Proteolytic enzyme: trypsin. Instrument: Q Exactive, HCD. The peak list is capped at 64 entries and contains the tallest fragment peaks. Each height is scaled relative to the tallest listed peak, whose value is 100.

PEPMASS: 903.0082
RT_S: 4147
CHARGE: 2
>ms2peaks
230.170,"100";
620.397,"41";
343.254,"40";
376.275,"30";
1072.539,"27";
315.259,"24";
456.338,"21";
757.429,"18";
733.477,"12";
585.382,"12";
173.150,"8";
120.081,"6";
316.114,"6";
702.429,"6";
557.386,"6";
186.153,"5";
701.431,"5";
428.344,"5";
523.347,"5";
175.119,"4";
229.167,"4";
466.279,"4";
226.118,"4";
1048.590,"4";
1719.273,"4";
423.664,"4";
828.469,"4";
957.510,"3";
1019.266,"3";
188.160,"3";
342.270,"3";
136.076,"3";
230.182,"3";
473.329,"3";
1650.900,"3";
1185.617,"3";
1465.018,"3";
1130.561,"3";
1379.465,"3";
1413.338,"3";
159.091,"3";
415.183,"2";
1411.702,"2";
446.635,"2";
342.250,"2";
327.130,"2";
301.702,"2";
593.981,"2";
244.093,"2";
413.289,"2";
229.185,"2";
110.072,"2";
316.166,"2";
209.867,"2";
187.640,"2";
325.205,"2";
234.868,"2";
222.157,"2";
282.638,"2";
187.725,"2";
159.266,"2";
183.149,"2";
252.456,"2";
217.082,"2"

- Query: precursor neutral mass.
  Taking the proton mass 1.00728 off the m/z and then multiplying by 2 gives 1804.002 Da.

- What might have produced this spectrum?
  [TMT6plex]-IIEGDAEDLPFK[TMT6plex]
Reliability: 0.99

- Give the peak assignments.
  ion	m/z
y1	376.275
y2	523.347
y3	620.397
y4	733.477
y7	1048.590
b1	343.254
b2	456.338
b3	585.382
b5	757.429
b6	828.469
b7	957.510
b8	1072.539
b9	1185.617
a1	315.259
a2	428.344
a3	557.386
internal GDA	244.093
internal DAE	316.114
internal IEGD	415.183
Imm-F	120.081
intact tag	230.170

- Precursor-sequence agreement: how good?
  With a calculated m/z of 903.0085, the error comes to -0.3 ppm.

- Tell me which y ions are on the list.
  y1, y2, y3, y4 and y7.

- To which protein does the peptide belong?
  MPBQ/MBSQ family SAM-binding methyltransferase profile domain-containing protein (KIW84_061622, A0A9D4W4Q2, Pisum sativum), residues 171 to 182.

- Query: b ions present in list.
  b1, b2, b3, b5, b6, b7, b8 and b9.